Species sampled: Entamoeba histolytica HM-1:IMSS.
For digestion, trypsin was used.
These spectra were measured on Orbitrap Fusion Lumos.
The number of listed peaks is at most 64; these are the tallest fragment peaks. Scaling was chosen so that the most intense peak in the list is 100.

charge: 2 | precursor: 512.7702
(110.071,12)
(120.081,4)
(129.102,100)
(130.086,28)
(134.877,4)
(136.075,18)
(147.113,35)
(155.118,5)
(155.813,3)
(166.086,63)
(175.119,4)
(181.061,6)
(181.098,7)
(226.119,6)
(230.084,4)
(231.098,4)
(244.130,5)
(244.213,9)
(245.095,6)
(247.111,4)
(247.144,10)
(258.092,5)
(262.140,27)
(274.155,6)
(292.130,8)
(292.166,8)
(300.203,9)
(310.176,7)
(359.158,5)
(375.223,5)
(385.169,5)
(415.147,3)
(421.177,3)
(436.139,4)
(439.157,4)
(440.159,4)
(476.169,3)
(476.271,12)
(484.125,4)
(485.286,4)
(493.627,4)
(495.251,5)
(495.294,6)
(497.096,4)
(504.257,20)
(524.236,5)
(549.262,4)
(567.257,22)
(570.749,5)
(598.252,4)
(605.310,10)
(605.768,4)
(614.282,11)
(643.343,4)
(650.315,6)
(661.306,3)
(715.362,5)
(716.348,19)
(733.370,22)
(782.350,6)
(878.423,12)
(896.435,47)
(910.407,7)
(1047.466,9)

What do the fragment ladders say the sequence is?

Converting the precursor at m/z 512.7702 (2+) to neutral mass gives 1023.526 Da.

y ladder, starting at 19.018 for water plus a proton, read from the C-terminus:
y1 147.113: +128.095 = K
y2 262.140: +115.027 = D
y3 375.223: +113.083 = L/I
y4 476.271: +101.048 = T
y5 605.310: +129.039 = E
y6 733.370: +128.060 = Q
y7 896.435: +163.065 = Y
Going from the last y ion to the whole peptide (MH+): 128.10 = K

b-ion series, N-terminus onward, starting at 1.007 (a proton):
b2 292.166: +291.159 = a gap that fits K + Y (order open)
b4 549.262: +257.096 = a gap that fits C(+57.02) + P, or E + Q (order open)
b5 650.315: +101.053 = T
b7 878.423: +228.108 = a gap that fits D + L/I, or E + V, or M + P (order open)
Last b ion to whole peptide (MH+, less water): 128.10 = K

The matched sequence, KYQETLDK, has a theoretical mass of 1023.524 Da. The mass differences alone cannot distinguish L from I.

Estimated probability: 99%
Peak assignments:
m/z 147.113: y(1)
m/z 262.140: y(2)
m/z 375.223: y(3)
m/z 476.271: y(4)
m/z 605.310: y(5)
m/z 733.370: y(6)
m/z 896.435: y(7)
m/z 292.166: b(2)
m/z 549.262: b(4)
m/z 650.315: b(5)
m/z 878.423: b(7)
m/z 129.102: y(1)-H2O
m/z 130.086: y(1)-NH3
m/z 244.130: y(2)-H2O
m/z 715.362: y(6)-H2O
m/z 716.348: y(6)-NH3
m/z 274.155: b(2)-H2O
m/z 504.257: precursor-NH3 2+
m/z 231.098: ET internal
m/z 292.130: YQ internal
m/z 359.158: QET internal
m/z 136.075: immonium Y
Likely also present: VM[Oxidation]PM[Oxidation]HQSQPC[Carbamidomethyl]YK, 3+, precursor 513.22. Ions: b(2) 247.111, y(2) 310.176, y(4) 567.257, y(6) 782.350, y(7) 910.407, y(8) 1047.466